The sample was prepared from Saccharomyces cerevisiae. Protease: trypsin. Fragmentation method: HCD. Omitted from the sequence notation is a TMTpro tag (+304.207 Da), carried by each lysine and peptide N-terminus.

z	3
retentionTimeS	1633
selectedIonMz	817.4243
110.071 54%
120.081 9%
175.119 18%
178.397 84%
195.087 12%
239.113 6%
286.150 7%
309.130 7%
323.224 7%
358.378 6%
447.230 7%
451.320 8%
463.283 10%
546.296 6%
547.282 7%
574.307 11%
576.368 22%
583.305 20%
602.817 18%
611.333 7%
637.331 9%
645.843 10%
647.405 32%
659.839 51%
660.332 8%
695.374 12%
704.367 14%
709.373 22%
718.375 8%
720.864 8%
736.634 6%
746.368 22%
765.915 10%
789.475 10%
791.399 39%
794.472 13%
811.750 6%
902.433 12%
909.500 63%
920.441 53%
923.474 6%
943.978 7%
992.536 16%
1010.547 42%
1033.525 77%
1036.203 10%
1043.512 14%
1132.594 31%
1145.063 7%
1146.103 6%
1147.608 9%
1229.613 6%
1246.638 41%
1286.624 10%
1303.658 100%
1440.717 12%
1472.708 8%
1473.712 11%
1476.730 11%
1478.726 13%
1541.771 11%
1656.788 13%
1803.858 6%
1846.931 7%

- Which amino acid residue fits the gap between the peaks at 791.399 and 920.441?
  The step is 129.042; glutamate (E) has residue mass 129.043 and matches it.

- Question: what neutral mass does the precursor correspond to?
  Multiplying (m/z − 1.00728) by 3 gives a neutral mass of 2449.251 Da.

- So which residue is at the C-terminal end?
  Arginine (R)

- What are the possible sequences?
  GTIAFDTHGNVIESTGVGSQR, probability 0.99

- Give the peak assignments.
  y1 +R = 175.119 | y4 +GSQ = 447.230 | y5 +V = 546.296 | y7 +TG = 704.367 | y8 +S = 791.399 | y9 +E = 920.441 | y10 +I = 1033.525 | y11 +V = 1132.594 | y12 +N = 1246.638 | y13 +G = 1303.658 | y14 +H = 1440.717 | y14(2+) = 720.864 | y15 +T = 1541.771 | y16 +D = 1656.788 | y17 +F = 1803.858 | y17(2+) = 902.433 | b2 +GT = 463.283 | b3 +I = 576.368 | b4 +A = 647.405 | b5 +F = 794.472 | b6 +D = 909.500 | b7 +T = 1010.547 | b8 +H = 1147.608 | b8(2+) = 574.307 | b9(2+) +G = 602.817 | b10(2+) +N = 659.839 | b11(2+) +V = 709.373 | b12(2+) +I = 765.915 | y2-17 = 286.150 | y12-17 = 1229.613 | y13-17 = 1286.624 | b7-18 = 992.536 | b16-18(2+) = 943.978 | p-17(3+) = 811.750 | HG internal = 195.087 | TH internal = 239.113 | HGN internal = 309.130 | imm(H) = 110.071 | imm(F) = 120.081

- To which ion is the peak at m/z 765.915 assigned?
  m/z: 765.915 | Ion: b12(2+) | Description: the first 12 residues (GTIAFDTHGNVI), charge 2+

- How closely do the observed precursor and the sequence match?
  The computed m/z is 817.4247; the error is therefore -0.5 ppm.

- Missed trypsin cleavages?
  Missed sites: 0.

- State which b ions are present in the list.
  b2, b3, b4, b5, b6, b7, b8, b9, b10, b11 and b12.